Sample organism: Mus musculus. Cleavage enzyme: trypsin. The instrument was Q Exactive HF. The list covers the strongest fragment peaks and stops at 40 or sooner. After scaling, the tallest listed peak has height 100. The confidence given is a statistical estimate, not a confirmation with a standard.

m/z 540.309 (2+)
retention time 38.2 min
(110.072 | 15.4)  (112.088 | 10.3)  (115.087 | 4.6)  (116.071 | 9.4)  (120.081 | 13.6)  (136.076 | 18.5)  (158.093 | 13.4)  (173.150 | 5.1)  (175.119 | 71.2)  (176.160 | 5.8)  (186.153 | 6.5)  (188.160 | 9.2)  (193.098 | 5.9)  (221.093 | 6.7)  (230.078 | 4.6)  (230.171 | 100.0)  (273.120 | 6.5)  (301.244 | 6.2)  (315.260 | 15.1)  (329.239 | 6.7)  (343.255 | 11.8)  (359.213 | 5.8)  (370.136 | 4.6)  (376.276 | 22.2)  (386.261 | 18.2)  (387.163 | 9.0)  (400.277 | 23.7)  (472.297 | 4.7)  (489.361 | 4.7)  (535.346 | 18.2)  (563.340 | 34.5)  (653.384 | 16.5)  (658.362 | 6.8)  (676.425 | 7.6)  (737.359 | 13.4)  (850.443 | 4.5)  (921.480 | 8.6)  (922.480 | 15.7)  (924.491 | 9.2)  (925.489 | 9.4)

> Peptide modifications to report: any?
Yes. Modification entry: a TMT 6/10/11-plex tag on the N-terminus.

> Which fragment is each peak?
y1 +R	175.12
y6	737.36
b1 +[+229.1629]-I	343.26
b2 +G	400.28
b3 +Y	563.34
b4 +L	676.43
y1-NH3	158.09
y2-NH3	273.12
y3-NH3	387.16
a1	315.26
a3	535.35
internal GY-CO	193.10
internal GY	221.09
internal ND	230.08
imm R-NH3	112.09
imm Y	136.08
intact tag	230.17

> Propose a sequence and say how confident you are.
1. [+229.1629]-IGYLNDR 99%

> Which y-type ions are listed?
y1 and y6.

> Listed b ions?
b1, b2, b3 and b4.

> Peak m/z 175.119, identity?
m/z 175.119, ion y1, the last residue (R), charge 1+.